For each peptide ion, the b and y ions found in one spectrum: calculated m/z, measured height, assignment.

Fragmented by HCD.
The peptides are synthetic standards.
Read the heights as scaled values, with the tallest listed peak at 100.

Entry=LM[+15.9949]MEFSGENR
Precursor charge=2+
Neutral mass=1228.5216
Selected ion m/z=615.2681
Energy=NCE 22
   ProductMz    Intensity   Annotation
     175.119            2           y1
     261.127           58           b2
     289.162            6           y2
     392.167           12           b3
     418.204            2           y3
     475.226           11           y4
     485.208            3         y8^2
     521.210           17           b4
     558.726           24         y9^2
     562.258           23           y5
     668.278            7           b5
     709.326           34           y6
     755.310            3           b6
     838.369           24           y7
     941.374            2           b8
     969.409          100           y8
    1116.445            3           y9
END

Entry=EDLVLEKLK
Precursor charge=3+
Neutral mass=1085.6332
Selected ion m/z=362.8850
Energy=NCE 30
   ProductMz    Intensity   Annotation
     147.113           23           y1
     245.077            6           b2
     259.171            2         y4^2
     260.197           33           y2
     315.713           49         y5^2
     358.161            5           b3
     365.247           19         y6^2
     388.292           40           y3
     421.789            3         y7^2
     479.303            2         y8^2
     517.334          100           y4
     630.419           97           y5
     729.487           25           y6
END

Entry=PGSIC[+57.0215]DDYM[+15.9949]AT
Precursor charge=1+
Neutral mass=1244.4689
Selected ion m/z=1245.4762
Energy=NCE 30
   ProductMz    Intensity   Annotation
     155.081            7           b2
     242.114           25           b3
     338.138            9           y3
     355.198           19           b4
     515.228           32           b5
     630.255           97           b6
     745.282          100           b7
     891.286            5           y7
     908.345           25           b8
    1055.381           12           b9
    1126.418           12          b10
END

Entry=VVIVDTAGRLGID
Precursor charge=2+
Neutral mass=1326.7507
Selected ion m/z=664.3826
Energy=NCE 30
   ProductMz    Intensity   Annotation
     134.045            1           y1
     199.144          100           b2
     247.129            5           y2
     304.150            1           y3
     312.228           56           b3
     411.297            6           b4
     417.234            3           y4
     456.269            3         b9^2
     526.324            3           b5
     541.322            1        b11^2
     565.314            1        y11^2
     573.336            4           y5
     627.371            2           b6
     630.357           29           y6
     701.394           22           y7
     802.442           35           y8
     911.531            5           b9
     917.469           88           y9
    1016.537           65          y10
    1024.615            3          b10
    1081.636            9          b11
    1129.621           44          y11
    1228.690            2          y12
END

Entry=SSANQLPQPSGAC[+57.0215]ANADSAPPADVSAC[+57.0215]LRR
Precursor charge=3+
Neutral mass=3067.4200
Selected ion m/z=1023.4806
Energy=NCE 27
   ProductMz    Intensity   Annotation
     360.151            2           b4
     381.706            1         y6^2
     431.240            2         y7^2
     488.210            5           b5
     601.294            9           b6
     621.325            7        y11^2
     700.359            3        y13^2
     861.472            2           y7
    1029.976            1        y20^2
    1122.018           18        y22^2
    1186.047            2        y23^2
    1234.574          100        y24^2
    1291.116            8        y25^2
    1355.145            2        y26^2
    1399.711            2          y13
END

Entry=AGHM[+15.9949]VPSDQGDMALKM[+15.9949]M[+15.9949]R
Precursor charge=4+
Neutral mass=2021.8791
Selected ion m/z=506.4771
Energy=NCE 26
   ProductMz    Intensity   Annotation
     129.066            2           b2
     175.119            3           y1
     266.125           10           b3
     305.144           21         b6^2
     348.660           18         b7^2
     355.688            3         y5^2
     391.207            7         y6^2
     404.856            3        y10^3
     406.174           23         b8^2
     413.160           22           b4
     456.727           28         y7^2
     469.190            7           y3
     470.203           12         b9^2
     504.560           47        y13^3
     512.229          100           b5
     514.240           16         y8^2
     542.751          100         y9^2
     597.285            7           y4
     606.780           39        y10^2
     664.294           48        y11^2
     696.313           10           b7
     707.810           40        y12^2
     710.369           10           y5
     756.336           24        y13^2
     781.406            3           y6
     811.340           10           b8
END

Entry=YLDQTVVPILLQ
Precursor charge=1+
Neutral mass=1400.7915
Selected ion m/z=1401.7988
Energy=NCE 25
   ProductMz    Intensity   Annotation
     277.155            1           b2
     373.245            3           y3
     392.182            5           b3
     520.240            7           b4
     583.381          100           y5
     621.288            8           b5
     682.450           27           y6
     720.356           41           b6
     819.425           75           b7
     916.477            4           b8
    1029.562           22           b9
    1125.651            1          y10
    1142.646           22          b10
    1255.730           16          b11
END

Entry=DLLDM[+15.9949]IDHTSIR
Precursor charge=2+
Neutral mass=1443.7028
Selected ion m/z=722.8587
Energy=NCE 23
   ProductMz    Intensity   Annotation
     175.119           22           y1
     229.118           32           b2
     288.203            6           y2
     342.202           12           b3
     375.235           16           y3
     457.229           12           b4
     476.283           22           y4
     494.748           33         y8^2
     552.261           50         y9^2
     604.265           19           b5
     608.803          100        y10^2
     613.342           31           y5
     665.345           55        y11^2
     717.349           13           b6
     728.369           48           y6
     832.376            8           b7
     841.453           24           y7
     969.435           12           b8
     988.488           14           y8
    1070.482            7           b9
    1103.515           35           y9
    1157.514            3          b10
    1216.599            7          y10
    1270.598           12          b11
END

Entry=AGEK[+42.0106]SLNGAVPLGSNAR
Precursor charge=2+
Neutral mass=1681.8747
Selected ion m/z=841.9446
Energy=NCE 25
   ProductMz    Intensity   Annotation
     175.119            1           y1
     360.199            2           y3
     428.214            8           b4
     447.231            2           y4
     504.252            8           y5
     515.246            4           b5
     617.337            1           y6
     628.330            5           b6
     713.394            2        y14^2
     714.389          100           y7
     742.373            6           b7
     799.394            3           b8
     813.458           16           y8
     870.432            7           b9
     884.495            5           y9
     941.516           20          y10
     969.500           23          b10
    1055.559           19          y11
    1168.643            7          y12
    1179.637            2          b12
    1255.675           12          y13
END

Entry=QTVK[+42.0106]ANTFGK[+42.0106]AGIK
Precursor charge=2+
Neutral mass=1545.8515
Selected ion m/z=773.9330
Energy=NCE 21
   ProductMz    Intensity   Annotation
     147.113           14           y1
     230.114           17           b2
     260.197            5           y2
     317.218           21           y3
     329.182           26           b3
     388.255           26           y4
     499.287           15           b4
     558.361            5           y5
     570.325           11           b5
     609.846           41        y11^2
     615.382           42           y6
     644.338            5        b12^2
     659.380           39        y12^2
     684.367            2           b6
     709.904            6        y13^2
     762.451           35           y7
     785.415            2           b7
     863.499           29           y8
     932.484            2           b8
     977.541           84           y9
    1048.579          100          y10
    1159.611            6          b10
    1218.684           56          y11
    1230.648            4          b11
    1287.669            2          b12
    1317.753           20          y12
    1400.753            6          b13
END

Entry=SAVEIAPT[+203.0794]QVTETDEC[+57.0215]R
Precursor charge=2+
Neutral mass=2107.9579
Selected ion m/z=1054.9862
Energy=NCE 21
   ProductMz    Intensity   Annotation
     175.119            2           y1
     258.145            4           b3
     335.150            4           y2
     387.187           23           b4
     464.192            4           y3
     500.271           58           b5
     571.309          100           b6
     579.219            5           y4
     680.267            9           y5
     769.836            4        y11^2
     805.354            4        y12^2
     809.309            8           y6
     861.896            3        y13^2
     910.357           18           y7
     926.417            4        y14^2
    1009.425            8           y8
    1137.484            3           y9
    1538.664           33          y11
    1609.701           13          y12
END